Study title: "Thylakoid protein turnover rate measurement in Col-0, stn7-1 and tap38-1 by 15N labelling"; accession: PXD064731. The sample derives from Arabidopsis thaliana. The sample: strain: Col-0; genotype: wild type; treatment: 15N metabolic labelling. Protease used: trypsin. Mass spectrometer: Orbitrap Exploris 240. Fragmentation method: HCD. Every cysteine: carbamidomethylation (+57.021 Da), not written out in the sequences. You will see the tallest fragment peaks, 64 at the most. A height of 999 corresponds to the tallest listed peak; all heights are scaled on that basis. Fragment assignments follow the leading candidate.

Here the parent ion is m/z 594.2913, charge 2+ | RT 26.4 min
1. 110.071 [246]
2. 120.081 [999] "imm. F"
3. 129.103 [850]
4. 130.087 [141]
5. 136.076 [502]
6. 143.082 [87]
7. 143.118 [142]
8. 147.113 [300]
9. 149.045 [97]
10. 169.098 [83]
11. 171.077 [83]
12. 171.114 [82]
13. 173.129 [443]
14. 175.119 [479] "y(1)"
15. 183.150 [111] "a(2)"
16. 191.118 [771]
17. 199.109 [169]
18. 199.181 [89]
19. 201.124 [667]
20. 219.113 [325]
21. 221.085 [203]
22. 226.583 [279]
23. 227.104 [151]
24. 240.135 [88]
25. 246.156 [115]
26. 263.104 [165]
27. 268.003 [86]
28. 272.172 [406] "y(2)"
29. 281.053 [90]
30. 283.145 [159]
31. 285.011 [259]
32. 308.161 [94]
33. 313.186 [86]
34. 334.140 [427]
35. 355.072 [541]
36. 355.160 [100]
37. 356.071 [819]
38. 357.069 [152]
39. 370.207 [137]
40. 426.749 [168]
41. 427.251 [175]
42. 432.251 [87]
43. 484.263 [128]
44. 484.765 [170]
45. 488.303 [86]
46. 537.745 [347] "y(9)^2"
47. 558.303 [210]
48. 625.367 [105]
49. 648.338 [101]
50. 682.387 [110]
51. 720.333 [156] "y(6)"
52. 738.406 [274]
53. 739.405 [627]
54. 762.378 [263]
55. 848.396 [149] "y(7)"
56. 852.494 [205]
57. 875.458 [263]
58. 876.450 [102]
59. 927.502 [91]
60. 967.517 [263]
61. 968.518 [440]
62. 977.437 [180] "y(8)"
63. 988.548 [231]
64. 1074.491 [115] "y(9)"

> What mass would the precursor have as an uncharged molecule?
It is 1186.568 Da, since (m/z − 1.00728) × 2 gives that value.

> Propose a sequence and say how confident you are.
IPEQFDGEPR
Probability: 0.99